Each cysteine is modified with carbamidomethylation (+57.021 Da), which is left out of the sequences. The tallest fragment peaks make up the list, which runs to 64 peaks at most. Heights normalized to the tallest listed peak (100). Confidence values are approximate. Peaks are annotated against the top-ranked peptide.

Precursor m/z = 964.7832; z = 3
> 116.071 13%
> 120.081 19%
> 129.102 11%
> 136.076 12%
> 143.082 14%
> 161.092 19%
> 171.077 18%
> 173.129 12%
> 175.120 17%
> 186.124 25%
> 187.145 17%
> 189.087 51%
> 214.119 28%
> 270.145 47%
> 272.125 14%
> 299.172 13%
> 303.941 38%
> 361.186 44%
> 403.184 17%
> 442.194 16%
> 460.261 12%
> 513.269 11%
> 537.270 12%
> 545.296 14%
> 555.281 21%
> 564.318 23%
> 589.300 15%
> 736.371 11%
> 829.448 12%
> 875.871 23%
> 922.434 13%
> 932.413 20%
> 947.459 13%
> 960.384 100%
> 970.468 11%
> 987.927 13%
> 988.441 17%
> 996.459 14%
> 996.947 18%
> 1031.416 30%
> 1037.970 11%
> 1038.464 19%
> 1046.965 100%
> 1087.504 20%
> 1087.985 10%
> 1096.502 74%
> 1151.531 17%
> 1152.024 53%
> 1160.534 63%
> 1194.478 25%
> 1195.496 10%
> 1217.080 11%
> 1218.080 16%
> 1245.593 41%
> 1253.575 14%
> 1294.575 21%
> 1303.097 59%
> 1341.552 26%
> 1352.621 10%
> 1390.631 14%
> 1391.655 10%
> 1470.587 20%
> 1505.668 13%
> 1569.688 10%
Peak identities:
* 175.120 = y1+ +R
* 564.318 = y4+ +ELF
* 922.434 = y7+ +NED
* 1253.575 = y10+ +TTE
* 1390.631 = y11+ +H
* 1505.668 = y12+ +D
* 875.871 = y14++ +NM
* 932.413 = y15++ +L
* 996.459 = y16++ +Q
* 1046.965 = y17++ +T
* 1096.502 = y18++ +V
* 1160.534 = y19++ +Q
* 1217.080 = y20++ +L
* 1245.593 = y21++ +G
* 1303.097 = y22++ +D
* 1352.621 = y23++ +V
* 189.087 = b2+ +ST
* 403.184 = b4+ +VD
* 987.927 = y16-NH3++
* 1037.970 = y17-H2O++
* 1038.464 = y17-NH3++
* 1087.504 = y18-H2O++
* 1087.985 = y18-NH3++
* 1151.531 = y19-H2O++
* 1152.024 = y19-NH3++
* 1294.575 = y22-NH3++
* 171.077 = b2-H2O+
* 270.145 = b3-H2O+
* 442.194 = b5-H2O+
* 555.281 = b6-H2O+
* 161.092 = a2+
* 272.125 = internal-VDG
* 299.172 = internal-GLQ
* 120.081 = F immonium
Possible peptides:
- STVDGLQVTQLNMDHTTENEDELFR	0.99
PTMs: none
Error: +1.2 ppm
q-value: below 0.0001
Protein's organism: Mus musculus
Neutral mass: 2891.328 Da

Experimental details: organism=Mus musculus. The proteins were cleaved with trypsin. Note that the data were acquired on Q Exactive HF-X with HCD fragmentation.